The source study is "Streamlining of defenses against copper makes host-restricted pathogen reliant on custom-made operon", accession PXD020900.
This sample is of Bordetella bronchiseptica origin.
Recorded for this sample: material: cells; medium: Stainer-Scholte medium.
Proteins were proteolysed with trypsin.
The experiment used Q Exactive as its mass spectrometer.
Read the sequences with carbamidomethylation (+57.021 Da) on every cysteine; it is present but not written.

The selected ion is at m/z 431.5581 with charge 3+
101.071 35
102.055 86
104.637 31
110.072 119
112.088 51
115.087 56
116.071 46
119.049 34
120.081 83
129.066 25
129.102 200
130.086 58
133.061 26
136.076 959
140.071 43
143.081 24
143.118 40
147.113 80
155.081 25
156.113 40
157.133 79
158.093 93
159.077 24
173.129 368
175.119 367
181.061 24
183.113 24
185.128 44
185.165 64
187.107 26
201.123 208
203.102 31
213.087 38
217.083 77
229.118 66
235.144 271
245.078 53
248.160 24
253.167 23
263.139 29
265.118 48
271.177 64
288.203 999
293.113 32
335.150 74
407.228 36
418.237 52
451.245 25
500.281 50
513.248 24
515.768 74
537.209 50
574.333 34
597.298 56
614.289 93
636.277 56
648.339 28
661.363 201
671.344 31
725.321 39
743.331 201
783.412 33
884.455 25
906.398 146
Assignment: VYETGSRPDIR
Assignment confidence: 99%
Mods: none | Formula: C55H89N17O19 | Theoretical neutral mass: 1291.6521 Da | Precursor mass error: +0.3 ppm | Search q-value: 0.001 | Species: Bordetella bronchiseptica | Order not fixed by the main ion series: T4-R7, P8-D9
Fragment assignments: E immonium 102.06 | R-NH3 immonium 112.09 | Y immonium 136.08 | y1-NH3 158.09 | internal-TG 159.08 | y1 175.12 | internal-DI-CO 201.12 | internal-PD 213.09 | internal-DI 229.12 | a2 235.14 | b2 263.14 | internal-YE-CO 265.12 | y2-NH3 271.18 | y2 288.20 | internal-YE 293.11 | y8^2 451.25 | y4 500.28 | y9^2 515.77 | y10^2 597.30 | y7-NH3 783.41 | y8-NH3 884.46